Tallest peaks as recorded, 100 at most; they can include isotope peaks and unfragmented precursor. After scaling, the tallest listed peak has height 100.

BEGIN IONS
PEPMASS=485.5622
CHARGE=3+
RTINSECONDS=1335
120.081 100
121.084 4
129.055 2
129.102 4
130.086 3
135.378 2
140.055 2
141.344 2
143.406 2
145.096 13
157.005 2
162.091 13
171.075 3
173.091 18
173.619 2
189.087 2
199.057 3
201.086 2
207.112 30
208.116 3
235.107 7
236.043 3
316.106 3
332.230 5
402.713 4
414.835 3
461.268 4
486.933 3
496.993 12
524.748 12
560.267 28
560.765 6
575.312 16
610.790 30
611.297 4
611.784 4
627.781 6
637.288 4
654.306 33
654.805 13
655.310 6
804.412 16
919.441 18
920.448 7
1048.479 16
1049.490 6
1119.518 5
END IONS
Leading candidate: FSTAEDTQNEGKK (very high, 99%)
PTMs: none; Monoisotopic mass: 1453.6685 Da; Intensity explained: 86%; Bond coverage: 9 of 12; Protein's organism: Homo sapiens; Measured neutral mass: 1453.665 Da
Marked peaks:
  120.081 Imm-F
  121.084 Imm-F 13C
  129.102 y1-H2O
  130.086 y1-NH3
  145.096 int TA-CO
  171.075 int ST-H2O
  173.091 int TA
  189.087 int ST
  201.086 int AE
  207.112 a2
  208.116 a2 13C
  235.107 b2
  332.230 y3
  402.713 y7++
  461.268 y4
  524.748 y9++
  560.267 y10++
  560.765 y10++ 13C
  575.312 y5
  610.790 y11++
  611.297 y11++ 13C
  654.306 y12++
  654.805 y12++ 13C
  655.310 y12++ 13C2
  804.412 y7
  919.441 y8
  920.448 y8 13C
  1048.479 y9
  1049.490 y9 13C
  1119.518 y10

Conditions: Sample from Homo sapiens. The peptide ions were fragmented by HCD.